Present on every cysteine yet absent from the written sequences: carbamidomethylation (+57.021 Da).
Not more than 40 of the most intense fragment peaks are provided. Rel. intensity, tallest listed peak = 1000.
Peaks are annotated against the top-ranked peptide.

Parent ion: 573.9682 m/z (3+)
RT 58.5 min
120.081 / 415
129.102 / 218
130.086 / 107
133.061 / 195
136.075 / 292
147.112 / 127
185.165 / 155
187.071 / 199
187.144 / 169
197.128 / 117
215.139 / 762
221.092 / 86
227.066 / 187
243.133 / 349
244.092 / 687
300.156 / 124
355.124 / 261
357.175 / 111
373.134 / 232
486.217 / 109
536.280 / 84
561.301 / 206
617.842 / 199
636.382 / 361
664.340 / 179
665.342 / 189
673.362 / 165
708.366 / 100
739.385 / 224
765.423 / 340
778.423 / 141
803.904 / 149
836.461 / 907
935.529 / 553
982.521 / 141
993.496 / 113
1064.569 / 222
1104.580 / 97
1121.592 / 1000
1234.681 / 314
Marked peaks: [(147.112, "y1"), (636.382, "y5"), (765.423, "y6"), (836.461, "y7"), (935.529, "y8"), (1064.569, "y9"), (1121.592, "y10"), (561.301, "y10^2"), (1234.681, "y11"), (617.842, "y11^2"), (739.385, "y13^2"), (803.904, "y14^2"), (243.133, "b2"), (486.217, "b4"), (129.102, "y1-H2O"), (130.086, "y1-NH3"), (673.362, "y12-NH3^2"), (215.139, "a2"), (187.071, "internal GE"), (244.092, "internal DQ"), (300.156, "internal LGE"), (355.124, "internal EDQ-H2O"), (357.175, "internal DQL"), (373.134, "internal EDQ"), (136.075, "imm. Y")]
Interpretation: IEDQLGEVAEYRGLK
Probability correct: 99%
Competing matches: -
Modified residues: none
Share of listed intensity explained: 78%
Bond coverage: 10 of 14
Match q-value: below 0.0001
Species: Streptococcus mutans
Residues whose order the peaks leave open: D3-Q4, Y11-L14

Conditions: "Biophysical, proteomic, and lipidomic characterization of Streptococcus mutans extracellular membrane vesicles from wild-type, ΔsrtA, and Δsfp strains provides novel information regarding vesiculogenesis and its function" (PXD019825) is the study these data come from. The sample originates from Streptococcus mutans serotype C. Sample conditions: material: cytoplasmic membrane; medium: Terleckyj defined medium; genotype: wild type. Enzyme used for proteolysis: trypsin. The mass spectrometer was Q Exactive HF.